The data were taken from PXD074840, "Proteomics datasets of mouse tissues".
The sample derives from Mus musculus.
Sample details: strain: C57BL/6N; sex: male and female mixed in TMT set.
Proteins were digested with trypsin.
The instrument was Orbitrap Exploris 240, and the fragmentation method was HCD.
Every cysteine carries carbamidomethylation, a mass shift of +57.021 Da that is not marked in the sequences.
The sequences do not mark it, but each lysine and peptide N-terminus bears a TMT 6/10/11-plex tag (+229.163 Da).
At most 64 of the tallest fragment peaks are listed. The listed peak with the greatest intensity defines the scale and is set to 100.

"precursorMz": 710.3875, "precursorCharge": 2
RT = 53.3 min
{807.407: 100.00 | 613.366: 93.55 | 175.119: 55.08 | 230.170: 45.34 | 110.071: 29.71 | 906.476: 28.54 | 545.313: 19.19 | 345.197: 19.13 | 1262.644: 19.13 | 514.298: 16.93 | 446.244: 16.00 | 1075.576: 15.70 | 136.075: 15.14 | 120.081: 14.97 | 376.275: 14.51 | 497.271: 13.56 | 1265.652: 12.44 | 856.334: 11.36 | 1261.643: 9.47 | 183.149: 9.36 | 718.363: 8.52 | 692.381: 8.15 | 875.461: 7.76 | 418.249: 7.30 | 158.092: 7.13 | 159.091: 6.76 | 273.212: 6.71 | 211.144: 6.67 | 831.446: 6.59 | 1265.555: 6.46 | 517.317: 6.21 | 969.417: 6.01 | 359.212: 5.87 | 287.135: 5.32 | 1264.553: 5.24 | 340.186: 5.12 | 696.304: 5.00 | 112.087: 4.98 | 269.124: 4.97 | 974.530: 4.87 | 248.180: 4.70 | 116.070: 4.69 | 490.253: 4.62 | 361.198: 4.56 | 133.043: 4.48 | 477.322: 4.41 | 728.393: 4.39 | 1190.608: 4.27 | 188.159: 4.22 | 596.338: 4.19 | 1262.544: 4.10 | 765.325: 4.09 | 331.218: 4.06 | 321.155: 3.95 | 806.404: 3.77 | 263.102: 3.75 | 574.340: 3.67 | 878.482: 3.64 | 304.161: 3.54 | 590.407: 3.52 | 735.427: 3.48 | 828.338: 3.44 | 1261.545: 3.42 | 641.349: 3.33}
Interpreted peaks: 175.119 [y(1)], 304.161 [y(2)], 514.298 [y(4)], 613.366 [y(5)], 728.393 [y(6)], 875.461 [y(7)], 974.530 [y(8)], 1075.576 [y(9)], 345.197 [b(1)], 446.244 [b(2)], 545.313 [b(3)], 692.381 [b(4)], 807.407 [b(5)], 906.476 [b(6)], 158.092 [y(1)-NH3], 287.135 [y(2)-NH3], 497.271 [y(4)-NH3], 596.338 [y(5)-NH3], 418.249 [a(2)], 517.317 [a(3)], 878.482 [a(6)], 183.149 [int. PI-CO], 211.144 [int. PI], 263.102 [int. FD], 340.186 [int. PIE], 112.087 [R-NH3 immonium], 120.081 [F immonium], 230.170 [tag ion]
Best match: DTVFDVPIER (confidence 99%)
Error: -0.3 ppm; Explained intensity: 68%; Bonds covered: 8 of 9; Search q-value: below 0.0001; Protein: Gamma-butyrobetaine dioxygenase (Bbox1, Q924Y0); Protein positions: 297-306; Measured neutral mass: 1418.760 Da